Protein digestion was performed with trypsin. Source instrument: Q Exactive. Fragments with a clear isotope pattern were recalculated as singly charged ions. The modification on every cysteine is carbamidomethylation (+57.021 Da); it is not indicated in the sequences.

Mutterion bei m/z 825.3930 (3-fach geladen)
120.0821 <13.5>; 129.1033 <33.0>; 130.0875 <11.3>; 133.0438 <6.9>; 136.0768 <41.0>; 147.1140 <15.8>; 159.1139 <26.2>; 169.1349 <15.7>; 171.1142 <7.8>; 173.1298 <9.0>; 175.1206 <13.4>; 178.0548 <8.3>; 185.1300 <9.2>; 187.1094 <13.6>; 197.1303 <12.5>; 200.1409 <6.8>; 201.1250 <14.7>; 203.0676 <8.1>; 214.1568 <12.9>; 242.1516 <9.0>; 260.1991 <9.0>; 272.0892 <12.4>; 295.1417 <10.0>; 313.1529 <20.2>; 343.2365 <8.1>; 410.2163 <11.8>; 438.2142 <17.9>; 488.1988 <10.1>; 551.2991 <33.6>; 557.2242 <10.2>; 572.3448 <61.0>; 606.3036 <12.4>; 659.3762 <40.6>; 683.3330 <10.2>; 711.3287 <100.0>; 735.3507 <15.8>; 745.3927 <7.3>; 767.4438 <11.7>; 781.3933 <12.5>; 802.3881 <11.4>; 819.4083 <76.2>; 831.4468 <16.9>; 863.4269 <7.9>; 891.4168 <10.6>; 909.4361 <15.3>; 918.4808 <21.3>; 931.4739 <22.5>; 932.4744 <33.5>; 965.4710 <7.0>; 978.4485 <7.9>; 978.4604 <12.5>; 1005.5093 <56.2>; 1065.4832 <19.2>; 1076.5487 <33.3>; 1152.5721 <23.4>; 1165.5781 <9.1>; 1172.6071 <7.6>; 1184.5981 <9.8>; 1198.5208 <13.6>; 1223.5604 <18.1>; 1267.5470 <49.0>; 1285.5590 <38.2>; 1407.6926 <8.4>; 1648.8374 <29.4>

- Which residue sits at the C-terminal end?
  K = lysine.

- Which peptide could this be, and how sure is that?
  SVNHLCPTSSDSLASVCSPSQLK (confidence 0.99)

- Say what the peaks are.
  129.1033 y1-H2O | 130.0875 y1-NH3 | 133.0438 immonium C(cam) | 147.1140 y1 | 159.1139 a2 | 173.1298 int. SL-CO | 185.1300 int. LA | 187.1094 b2 | 201.1250 int. SL | 203.0676 int. SD | 214.1568 int. QL-CO | 242.1516 int. QL | 260.1991 y2 | 295.1417 int. PSQ-H2O | 313.1529 int. PSQ | 410.2163 a4 | 438.2142 b4 | 551.2991 b5 | 572.3448 y5 | 659.3762 y6 | 683.3330 a6 | 711.3287 b6 | 735.3507 b14^2+ | 802.3881 y7-NH3 | 819.4083 y7 | 891.4168 b8-H2O | 909.4361 b8 | 918.4808 y8 | 978.4485 b9-H2O | 1005.5093 y9 | 1065.4832 b10-H2O | 1076.5487 y10 | 1172.6071 y11-NH3 | 1198.5208 b11 | 1267.5470 b12-H2O | 1285.5590 b12

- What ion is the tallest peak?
  The ion b6 gives the peak at m/z 711.3287; it corresponds to the first 6 residues (SVNHLC), charge 1+.

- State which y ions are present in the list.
  y1, y2, y5, y6, y7, y8, y9 and y10.

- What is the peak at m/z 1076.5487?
  m/z 1076.5487 is due to y10, that is, the last 10 residues (ASVCSPSQLK), charge 1+.

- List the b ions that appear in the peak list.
  b2, b4, b5, b6, b8, b11, b12 and b14.